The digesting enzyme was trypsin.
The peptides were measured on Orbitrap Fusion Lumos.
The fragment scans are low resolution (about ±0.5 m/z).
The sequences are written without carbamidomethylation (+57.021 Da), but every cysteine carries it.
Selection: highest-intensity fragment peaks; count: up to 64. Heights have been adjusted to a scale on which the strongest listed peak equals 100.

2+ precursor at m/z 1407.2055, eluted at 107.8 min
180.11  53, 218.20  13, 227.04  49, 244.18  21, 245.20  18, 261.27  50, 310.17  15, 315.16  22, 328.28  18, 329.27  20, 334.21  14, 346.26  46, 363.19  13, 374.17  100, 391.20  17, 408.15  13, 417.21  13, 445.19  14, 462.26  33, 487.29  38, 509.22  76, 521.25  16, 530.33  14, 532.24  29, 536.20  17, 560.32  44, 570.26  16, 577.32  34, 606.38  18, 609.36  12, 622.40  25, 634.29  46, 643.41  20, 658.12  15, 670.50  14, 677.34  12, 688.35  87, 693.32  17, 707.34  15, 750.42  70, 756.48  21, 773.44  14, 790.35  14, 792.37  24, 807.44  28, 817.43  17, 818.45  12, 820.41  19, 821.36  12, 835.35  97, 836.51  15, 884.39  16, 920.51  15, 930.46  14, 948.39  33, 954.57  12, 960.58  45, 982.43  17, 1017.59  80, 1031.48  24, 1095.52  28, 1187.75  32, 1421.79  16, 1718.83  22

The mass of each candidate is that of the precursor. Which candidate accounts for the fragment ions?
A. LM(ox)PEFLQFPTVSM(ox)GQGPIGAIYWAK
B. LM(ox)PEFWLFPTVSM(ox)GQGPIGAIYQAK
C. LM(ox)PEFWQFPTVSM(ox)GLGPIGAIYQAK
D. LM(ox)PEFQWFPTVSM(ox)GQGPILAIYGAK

C (LM(ox)PEFWQFPTVSM(ox)GLGPIGAIYQAK).

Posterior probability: 99%
Peak identities:
- y10, 1017.59
- y4, 509.22
- y7, 750.42
- b2, 261.27
- b5, 634.29
- y3, 346.26
- y9, 960.58
- b4, 487.29
- b7, 948.39
- y12, 1187.75
- b8, 1095.52
- y5, 622.40
- a6, 792.37
- y17, 1718.83
- y3-NH3, 329.27
- b6, 820.41
- y3-H2O, 328.28
- a5, 606.38
- y6, 693.32
- y14, 1421.79
- a7, 920.51
- b7-H2O, 930.46
- y2, 218.20
- b6 13C, 821.36